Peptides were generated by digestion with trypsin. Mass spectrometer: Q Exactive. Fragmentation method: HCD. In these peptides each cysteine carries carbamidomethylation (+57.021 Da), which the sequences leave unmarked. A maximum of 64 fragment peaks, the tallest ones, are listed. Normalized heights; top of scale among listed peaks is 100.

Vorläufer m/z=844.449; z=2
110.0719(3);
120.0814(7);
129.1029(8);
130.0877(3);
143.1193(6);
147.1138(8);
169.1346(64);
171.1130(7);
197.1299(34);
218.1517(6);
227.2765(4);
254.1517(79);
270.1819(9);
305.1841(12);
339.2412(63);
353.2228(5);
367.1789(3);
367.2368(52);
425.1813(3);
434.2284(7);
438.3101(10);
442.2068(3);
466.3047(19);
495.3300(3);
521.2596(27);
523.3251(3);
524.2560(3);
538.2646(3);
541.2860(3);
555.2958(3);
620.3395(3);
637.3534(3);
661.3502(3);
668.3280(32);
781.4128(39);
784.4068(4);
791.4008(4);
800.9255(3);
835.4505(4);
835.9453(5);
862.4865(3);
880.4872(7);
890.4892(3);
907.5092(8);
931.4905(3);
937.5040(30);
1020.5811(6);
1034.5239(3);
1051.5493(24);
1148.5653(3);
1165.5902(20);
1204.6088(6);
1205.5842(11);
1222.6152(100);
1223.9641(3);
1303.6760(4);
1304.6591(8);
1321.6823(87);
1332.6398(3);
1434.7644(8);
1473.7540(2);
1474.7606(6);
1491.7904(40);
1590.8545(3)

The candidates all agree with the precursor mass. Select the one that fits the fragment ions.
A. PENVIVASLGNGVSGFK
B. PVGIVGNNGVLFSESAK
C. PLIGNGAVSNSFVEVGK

B; PVGIVGNNGVLFSESAK.

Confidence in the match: 90%
Marked peaks: 1222.6152 y12 | 1321.6823 y13 | 254.1517 b3 | 169.1346 a2 | 339.2412 a4 | 367.2368 b4 | 1491.7904 y15 | 781.4128 y7 | 197.1299 b2 | 668.3280 y6 | 937.5040 y9 | 521.2596 y5 | 1051.5493 y10 | 1165.5902 y11 | 466.3047 b5 | 305.1841 y3 | 1205.5842 y12-NH3 | 438.3101 a5 | 270.1819 int. VGI | 147.1138 y1 | 1304.6591 y13-NH3 | 907.5092 b10 | 129.1029 y1-H2O | 1434.7644 y14 | 434.2284 y4 | 120.0814 imm. F | 880.4872 y8 | 171.1130 int. GI | 1020.5811 b11 | 218.1517 y2 | 1204.6088 y12-H2O | 1474.7606 y15-NH3 | 143.1193 int. GI-CO | 835.9453 precursor-NH3++ | 791.4008 b9-NH3 | 835.4505 precursor-H2O++ | 1303.6760 y13-H2O | 1034.5239 y10-NH3 | 661.3502 y13++ | 1148.5653 y11-NH3 | 130.0877 y1-NH3 | 1590.8545 y16 | 495.3300 a6 | 890.4892 b10-NH3 | 523.3251 b6 | 620.3395 b7-NH3